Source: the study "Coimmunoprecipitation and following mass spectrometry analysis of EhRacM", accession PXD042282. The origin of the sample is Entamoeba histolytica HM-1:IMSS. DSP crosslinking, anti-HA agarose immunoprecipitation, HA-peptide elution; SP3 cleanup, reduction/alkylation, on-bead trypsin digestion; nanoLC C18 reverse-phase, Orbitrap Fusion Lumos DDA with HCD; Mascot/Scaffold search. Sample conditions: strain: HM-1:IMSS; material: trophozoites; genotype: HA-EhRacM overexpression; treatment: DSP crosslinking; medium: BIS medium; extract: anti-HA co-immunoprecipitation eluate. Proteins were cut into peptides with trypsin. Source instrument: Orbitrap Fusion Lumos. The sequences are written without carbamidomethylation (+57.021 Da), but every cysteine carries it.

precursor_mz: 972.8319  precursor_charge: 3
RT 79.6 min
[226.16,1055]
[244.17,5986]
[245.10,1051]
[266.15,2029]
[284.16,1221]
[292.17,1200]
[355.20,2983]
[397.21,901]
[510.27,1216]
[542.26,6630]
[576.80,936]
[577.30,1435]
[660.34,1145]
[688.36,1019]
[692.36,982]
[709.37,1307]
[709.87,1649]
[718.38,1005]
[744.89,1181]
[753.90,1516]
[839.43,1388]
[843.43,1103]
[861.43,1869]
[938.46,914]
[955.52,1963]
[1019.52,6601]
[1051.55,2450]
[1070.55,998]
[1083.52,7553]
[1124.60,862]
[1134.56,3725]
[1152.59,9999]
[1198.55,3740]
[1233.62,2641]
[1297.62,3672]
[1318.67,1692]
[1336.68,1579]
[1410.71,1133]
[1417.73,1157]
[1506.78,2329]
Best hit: KYPLADYSLTPSVAIVDPM(ox)FTM(ox)SLPK
Certainty: almost certain, 99%
Elemental formula: C134H210N28O40S2; Precursor error: +1.3 ppm; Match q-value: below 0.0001
Labelled peaks:
y2-18 226.16
y2 244.17
PM(ox) internal 245.10
PSV-18 internal 266.15
PSV internal 284.16
b2 292.17
PSVA internal 355.20
PLAD internal 397.21
y9-64^2 510.27
y9^2 542.26
b10^2 576.80
b6 688.36
y6 692.36
b13-18^2 709.37
b13-18^2 M+1 709.87
b13^2 718.38
b14-18^2 744.89
b14^2 753.90
y7 839.43
y23^3 843.43
b8 938.46
y9-64 1019.52
b9 1051.55
y9 1083.52
a10 1124.60
b10 1152.59
y10 1198.55
y11-64 1233.62
y11 1297.62
b12-18 1318.67
b12 1336.68
y12 1410.71
b13-18 1417.73
b14 1506.78